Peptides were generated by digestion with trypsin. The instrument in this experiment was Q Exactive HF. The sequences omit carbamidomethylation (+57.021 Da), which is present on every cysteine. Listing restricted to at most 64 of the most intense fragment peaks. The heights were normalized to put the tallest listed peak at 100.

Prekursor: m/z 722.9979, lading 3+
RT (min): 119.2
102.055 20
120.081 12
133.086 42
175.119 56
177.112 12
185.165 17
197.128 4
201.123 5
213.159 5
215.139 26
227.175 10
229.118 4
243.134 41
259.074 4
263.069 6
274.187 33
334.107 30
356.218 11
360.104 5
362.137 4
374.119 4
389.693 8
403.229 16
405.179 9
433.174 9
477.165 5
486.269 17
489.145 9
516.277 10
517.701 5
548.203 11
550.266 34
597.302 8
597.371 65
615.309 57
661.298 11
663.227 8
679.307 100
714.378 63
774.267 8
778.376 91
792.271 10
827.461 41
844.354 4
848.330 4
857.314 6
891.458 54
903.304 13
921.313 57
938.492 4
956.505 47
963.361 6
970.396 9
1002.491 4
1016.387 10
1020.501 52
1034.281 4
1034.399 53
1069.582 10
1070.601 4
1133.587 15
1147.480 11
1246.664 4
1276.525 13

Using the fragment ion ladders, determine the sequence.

The precursor has m/z 722.9979 and charge 3+, which gives a neutral mass of 2165.972 Da.

Take water plus a proton (19.018) as the start and read the y series from the C-terminus:
y1 175.119: +156.101 = R
y2 274.187: +99.068 = V
y3 403.229: +129.042 = E
y4 550.266: +147.037 = M(+15.99)
y5 679.307: +129.041 = E
y6 778.376: +99.069 = V
y7 891.458: +113.082 = L/I
y8 1020.501: +129.043 = E
y9 1133.587: +113.086 = L/I
y10 1246.664: +113.077 = L/I
Taking the last y ion from MH+ leaves 920.32 = a gap of unknown composition

The b series is read from the N-terminus and starts from a proton (1.007):
b? 334.107: +333.100 = a gap (could be M(+15.99) + W, in either order)
b? 433.174: +99.067 = V
b? 548.203: +115.029 = D
b? 663.227: +115.024 = D
b? 792.271: +129.044 = E
b? 921.313: +129.042 = E
b? 1034.399: +113.086 = L/I
b? 1147.480: +113.081 = L/I
b? 1276.525: +129.045 = E

Partial sequence: <333.100>VDDEELLELVEM[+15.9949]EVR. Read L as L or I.

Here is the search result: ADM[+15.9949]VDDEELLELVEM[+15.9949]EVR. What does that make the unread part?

The gap of 333.100 is ADM[+15.9949], calculated 333.099.
Peptide mass: 2165.971 Da (calculated).

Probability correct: 99%
Assigned peaks: 679.31: y5; 778.38: y6; 714.38: y6-CH4SO; 921.31: b8; 615.31: y5-CH4SO; 175.12: y1; 891.46: y7; 1034.40: b9; 1020.50: y8; 956.51: y8-CH4SO; 243.13: EL internal; 827.46: y7-CH4SO; 550.27: y4; 274.19: y2; 334.11: b3; 215.14: EL-CO internal; 102.06: immonium E; 185.17: LV-CO internal; 486.27: y4-CH4SO; 403.23: y3; 1133.59: y9; 903.30: b8-H2O; 1276.53: b11; 548.20: b5; 1147.48: b10; 356.22: ELL internal; 661.30: y5-H2O; 792.27: b7; 227.18: LL internal; 1069.58: y9-CH4SO; 1016.39: b9-H2O; 970.40: b9-CH4SO; 405.18: a4; 489.15: DDEE internal; 433.17: b4; 663.23: b6; 774.27: b7-H2O; 389.69: y6^2+; 857.31: b8-CH4SO; 263.07: DM[+15.9949] internal; 201.12: VE-CO internal; 360.10: DDE internal; 477.17: DM[+15.9949]VD internal; 213.16: LV internal; 1002.49: y8-H2O; 374.12: DEE internal; 362.14: DM[+15.9949]V internal; 229.12: VE internal; 1246.66: y10